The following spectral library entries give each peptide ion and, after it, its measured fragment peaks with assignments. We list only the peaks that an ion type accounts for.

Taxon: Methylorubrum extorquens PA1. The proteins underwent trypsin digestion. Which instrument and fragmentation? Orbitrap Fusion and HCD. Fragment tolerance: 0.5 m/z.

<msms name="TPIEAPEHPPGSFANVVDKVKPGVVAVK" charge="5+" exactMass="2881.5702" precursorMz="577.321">
<masses>120.09 129.12 147.08 171.15 416.24 512.97 570.60 669.75 681.02 726.46 762.20 773.32 791.29 797.66 1005.00</masses>
<heights>40 74 31 62 32 85 100 67 29 24 32 59 34 35 40</heights>
<ion>"F immonium" "y1-H2O" "y1" "a2" "y4" "y10^2" "y11^2" "y7 or y13^2" "b13^2" "y14^2" "y15^2" "b15^2" "y23^3" "y8" "y20^2"</ion>
</msms>
Probability: 99%